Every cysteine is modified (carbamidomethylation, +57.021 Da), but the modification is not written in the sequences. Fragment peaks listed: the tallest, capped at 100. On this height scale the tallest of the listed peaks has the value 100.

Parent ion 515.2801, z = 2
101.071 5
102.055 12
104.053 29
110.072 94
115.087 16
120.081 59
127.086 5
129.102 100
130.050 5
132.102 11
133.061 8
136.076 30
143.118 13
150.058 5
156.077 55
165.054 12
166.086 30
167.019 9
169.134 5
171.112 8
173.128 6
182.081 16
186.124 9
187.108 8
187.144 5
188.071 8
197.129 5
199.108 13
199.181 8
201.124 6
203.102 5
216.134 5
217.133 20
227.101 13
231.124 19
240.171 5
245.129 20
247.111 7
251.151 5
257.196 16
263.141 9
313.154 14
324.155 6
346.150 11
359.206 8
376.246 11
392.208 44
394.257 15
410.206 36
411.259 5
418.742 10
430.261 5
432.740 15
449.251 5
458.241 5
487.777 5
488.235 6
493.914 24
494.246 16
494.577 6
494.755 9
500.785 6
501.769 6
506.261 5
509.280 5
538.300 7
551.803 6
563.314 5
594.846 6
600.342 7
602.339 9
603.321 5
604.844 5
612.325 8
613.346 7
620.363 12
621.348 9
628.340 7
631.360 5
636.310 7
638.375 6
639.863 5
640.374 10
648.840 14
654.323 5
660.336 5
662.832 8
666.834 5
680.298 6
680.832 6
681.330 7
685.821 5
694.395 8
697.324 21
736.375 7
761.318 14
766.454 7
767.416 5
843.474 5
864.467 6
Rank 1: KKHPEPFF
Match confidence: 0.99
PTMs: none | Calculated mass: 1028.5444 Da | Intensity explained: 29% | Bonds covered: 5 of 7 | From protein: NAD-dependent protein deacetylase sirtuin-2 (SIRT2, Q8IXJ6) | Residues: 125-132 | Order not shown by the fragments: P4-E5
Annotated peaks: {"imm. E": 102.055, "imm. H": 110.072, "imm. F": 120.081, "y1": 166.086, "b2-NH3": 240.171, "b2": 257.196, "y2": 313.154, "internal-PEP": 324.155, "b6++": 359.206, "b3-H2O": 376.246, "b3": 394.257, "y3": 410.206, "b7++": 432.740, "b5-H2O": 602.339, "b5-NH3": 603.321, "b5": 620.363, "y5": 636.310, "b7": 864.467}

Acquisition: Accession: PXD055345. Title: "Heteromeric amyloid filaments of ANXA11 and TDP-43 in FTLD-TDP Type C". This sample is of Homo sapiens origin. The proteins underwent chymotrypsin digestion. Peptides were fragmented with HCD and the spectra were recorded on Q Exactive Plus.